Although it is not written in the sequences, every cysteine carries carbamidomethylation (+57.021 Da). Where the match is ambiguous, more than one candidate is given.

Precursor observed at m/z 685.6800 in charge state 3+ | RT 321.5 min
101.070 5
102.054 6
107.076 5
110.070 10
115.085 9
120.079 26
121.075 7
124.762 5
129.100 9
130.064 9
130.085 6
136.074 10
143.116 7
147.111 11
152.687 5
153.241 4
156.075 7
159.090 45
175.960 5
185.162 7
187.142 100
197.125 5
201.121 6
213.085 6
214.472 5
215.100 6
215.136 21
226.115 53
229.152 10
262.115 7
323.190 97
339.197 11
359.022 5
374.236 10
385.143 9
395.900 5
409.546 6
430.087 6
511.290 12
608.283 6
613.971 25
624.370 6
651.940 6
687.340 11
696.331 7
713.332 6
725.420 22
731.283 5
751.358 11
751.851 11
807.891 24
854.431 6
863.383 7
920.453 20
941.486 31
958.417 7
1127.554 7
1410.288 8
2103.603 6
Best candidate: TIPQIGSTEWSETLHNLK at M+1
Confidence: 85%
Alternatives: TIPQ[Deamidated]IGSTEWSETLHNLK, 5%
Formula: C91H144N24O30 | Share of listed intensity explained: 48% | Protein's organism: Homo sapiens | Precursor neutral mass: 2054.018 Da (M+1 peak) | Order not shown by the fragments: T1-I2, P3-Q4, G6-W10, S11-E12, N16-L17
Assignments under the best match: Imm-Q = 101.07, Imm-E = 102.05, Imm-H = 110.07, y1-H2O = 129.10, y1-NH3 = 130.09, y1 = 147.11, Imm-W = 159.09, a2 = 187.14, b2-H2O = 197.13, b2 = 215.14, IPQ internal = 339.20, y3 = 374.24, y4 = 511.29, y16(3+) = 613.97, y5 = 624.37, y6 = 725.42, y13(2+) = 751.36, y14(2+) = 807.89, y16(2+) = 920.45, y8 = 941.49

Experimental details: This sample is of Homo sapiens origin. Conditions of this sample: extract: multidrug inhibitor bead kinase enrichment; method: 2 m monolithic silica-C18 column, Q Exactive. Precursors were fragmented using HCD.